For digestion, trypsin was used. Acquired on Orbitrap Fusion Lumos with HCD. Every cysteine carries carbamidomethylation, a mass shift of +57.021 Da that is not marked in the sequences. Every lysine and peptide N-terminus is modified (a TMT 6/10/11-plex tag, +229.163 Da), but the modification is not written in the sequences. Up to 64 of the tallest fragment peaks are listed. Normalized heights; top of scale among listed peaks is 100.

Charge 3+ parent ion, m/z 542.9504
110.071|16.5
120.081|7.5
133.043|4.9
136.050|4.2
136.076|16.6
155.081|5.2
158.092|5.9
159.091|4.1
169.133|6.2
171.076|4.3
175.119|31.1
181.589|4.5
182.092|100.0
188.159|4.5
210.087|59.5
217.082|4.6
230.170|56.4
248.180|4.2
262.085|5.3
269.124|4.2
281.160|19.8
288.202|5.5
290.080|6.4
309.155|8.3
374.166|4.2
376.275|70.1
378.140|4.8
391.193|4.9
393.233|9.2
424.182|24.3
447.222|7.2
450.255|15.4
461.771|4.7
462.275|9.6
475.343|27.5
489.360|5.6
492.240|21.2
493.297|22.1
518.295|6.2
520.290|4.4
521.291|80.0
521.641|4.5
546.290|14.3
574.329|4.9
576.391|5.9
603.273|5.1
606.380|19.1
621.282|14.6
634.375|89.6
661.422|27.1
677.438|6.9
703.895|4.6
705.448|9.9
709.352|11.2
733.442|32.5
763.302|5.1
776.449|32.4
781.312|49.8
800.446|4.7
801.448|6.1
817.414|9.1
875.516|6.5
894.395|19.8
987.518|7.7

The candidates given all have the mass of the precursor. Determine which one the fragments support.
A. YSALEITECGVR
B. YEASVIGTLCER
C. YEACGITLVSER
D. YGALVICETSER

Candidate D. The b and y ions that match come to 2 for A, 2 for B, 3 for C and 11 for D.

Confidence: 99%
What each peak is: 175.119: y1 | 391.193: y3 | 492.240: y4 | 621.282: y5 | 781.312: y6 | 894.395: y7 | 393.233: b1 | 450.255: b2 | 521.291: b3 | 634.375: b4 | 733.442: b5 | 158.092: y1-NH3 | 374.166: y3-NH3 | 603.273: y5-H2O | 763.302: y6-H2O | 493.297: a3 | 606.380: a4 | 705.448: a5 | 133.043: Imm-C(cam) | 136.076: Imm-Y | 230.170: whole tag